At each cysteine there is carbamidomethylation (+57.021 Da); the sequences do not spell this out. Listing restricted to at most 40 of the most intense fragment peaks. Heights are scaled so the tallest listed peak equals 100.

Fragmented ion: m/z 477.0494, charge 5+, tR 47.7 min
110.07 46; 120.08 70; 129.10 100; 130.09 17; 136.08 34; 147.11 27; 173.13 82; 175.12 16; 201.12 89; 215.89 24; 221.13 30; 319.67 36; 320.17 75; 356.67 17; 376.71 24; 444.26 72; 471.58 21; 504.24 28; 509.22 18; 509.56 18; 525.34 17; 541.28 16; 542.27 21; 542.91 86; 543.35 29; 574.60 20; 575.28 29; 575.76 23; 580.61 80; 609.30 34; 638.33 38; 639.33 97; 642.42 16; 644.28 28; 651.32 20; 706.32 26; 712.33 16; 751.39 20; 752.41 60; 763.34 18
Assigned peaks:
147.11	y1 +K
504.24	y5
575.28	y6 +A
712.33	y7 +H
356.67	y7++
575.76	y10++ +HWD
644.28	y11++ +H
763.34	y13++ +TH
509.22	y13+++
542.91	y14+++ +T
580.61	y15+++ +L
543.35	b5
642.42	b6 +V
129.10	y1-H2O
130.09	y1-NH3
525.34	b5-H2O
110.07	imm H
Candidates, best first:
1) VKLTTVLTTHHHWDHAGGNEK - 0.99
Modified residues: none
Formula: C105H161N33O31
Share of listed intensity explained: 39%
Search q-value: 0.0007
Protein: Hydroxyacylglutathione hydrolase, mitochondrial (Hagh, Q99KB8)
Termini: one end was not made by the enzyme

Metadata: Origin (species): Mus musculus. Digest: trypsin. The mass spectrometer used was Q Exactive HF-X, with HCD as the fragmentation method.